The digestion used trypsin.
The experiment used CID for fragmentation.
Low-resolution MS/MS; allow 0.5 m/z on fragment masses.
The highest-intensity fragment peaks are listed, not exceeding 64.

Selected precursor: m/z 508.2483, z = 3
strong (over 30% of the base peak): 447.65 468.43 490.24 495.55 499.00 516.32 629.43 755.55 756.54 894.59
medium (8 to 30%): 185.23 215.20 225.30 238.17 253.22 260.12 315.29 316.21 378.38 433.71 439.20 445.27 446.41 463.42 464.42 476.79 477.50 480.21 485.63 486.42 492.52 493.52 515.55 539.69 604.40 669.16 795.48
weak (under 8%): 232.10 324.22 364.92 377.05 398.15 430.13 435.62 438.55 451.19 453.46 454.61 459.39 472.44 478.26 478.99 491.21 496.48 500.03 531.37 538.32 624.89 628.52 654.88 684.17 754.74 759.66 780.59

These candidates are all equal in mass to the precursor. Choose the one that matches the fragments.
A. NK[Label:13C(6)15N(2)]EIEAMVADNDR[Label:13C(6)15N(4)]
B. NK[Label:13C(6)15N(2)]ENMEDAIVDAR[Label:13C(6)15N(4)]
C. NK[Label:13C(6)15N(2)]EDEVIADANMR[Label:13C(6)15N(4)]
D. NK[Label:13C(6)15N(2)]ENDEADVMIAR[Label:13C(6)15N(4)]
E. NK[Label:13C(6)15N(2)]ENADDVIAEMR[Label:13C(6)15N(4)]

Option E. Matched b and y ions per candidate: 4 for A, 6 for B, 7 for C, 3 for D and 15 for E.

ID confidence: almost certain, 99%
Ions assigned: y1 (185.23) | y2 (316.21) | y3 (445.27) | y4 (516.32) | y5 (629.43) | y5^2 (315.29) | y6^2 (364.92) | y8^2 (480.21) | y9^2 (515.55) | b7 (795.48) | b7^2 (398.15) | b8 (894.59) | b8^2 (447.65) | b10^2 (539.69) | b11^2 (604.40) | b9-18^2 (495.55)